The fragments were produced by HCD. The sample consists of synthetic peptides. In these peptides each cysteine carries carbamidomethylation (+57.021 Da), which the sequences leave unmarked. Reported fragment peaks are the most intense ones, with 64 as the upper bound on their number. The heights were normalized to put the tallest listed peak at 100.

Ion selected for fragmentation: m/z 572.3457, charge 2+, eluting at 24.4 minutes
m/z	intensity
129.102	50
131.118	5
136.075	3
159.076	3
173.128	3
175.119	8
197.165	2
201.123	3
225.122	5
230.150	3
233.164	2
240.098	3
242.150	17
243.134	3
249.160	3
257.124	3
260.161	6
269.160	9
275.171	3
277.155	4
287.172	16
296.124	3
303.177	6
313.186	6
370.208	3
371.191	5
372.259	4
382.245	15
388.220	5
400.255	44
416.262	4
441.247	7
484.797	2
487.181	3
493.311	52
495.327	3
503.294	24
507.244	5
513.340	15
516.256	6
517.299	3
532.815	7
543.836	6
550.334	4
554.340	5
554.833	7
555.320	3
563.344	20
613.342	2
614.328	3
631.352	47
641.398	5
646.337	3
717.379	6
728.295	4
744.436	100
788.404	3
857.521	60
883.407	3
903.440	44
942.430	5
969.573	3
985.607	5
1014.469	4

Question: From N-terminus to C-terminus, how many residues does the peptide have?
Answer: 10 residues in total.

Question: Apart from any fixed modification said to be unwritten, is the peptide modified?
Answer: No, none to report.

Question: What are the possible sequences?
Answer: GTKILQSIQR
Assignment confidence: 0.99

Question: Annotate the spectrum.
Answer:
m/z 175.119: y1 +R
m/z 303.177: y2 +Q
m/z 416.262: y3 +I
m/z 503.294: y4 +S
m/z 631.352: y5 +Q
m/z 744.436: y6 +L
m/z 857.521: y7 +I
m/z 985.607: y8 +K
m/z 493.311: y8^2
m/z 543.836: y9^2 +T
m/z 159.076: b2 +GT
m/z 287.172: b3 +K
m/z 400.255: b4 +I
m/z 513.340: b5 +L
m/z 641.398: b6 +Q
m/z 969.573: b9 +SIQ
m/z 613.342: y5-H2O
m/z 614.328: y5-NH3
m/z 484.797: y8-NH3^2
m/z 269.160: b3-H2O
m/z 382.245: b4-H2O
m/z 495.327: b5-H2O
m/z 372.259: a4
m/z 563.344: parent-H2O^2
m/z 173.128: int(SI-CO)
m/z 201.123: int(SI)
m/z 230.150: int(TK)
m/z 242.150: int(LQ)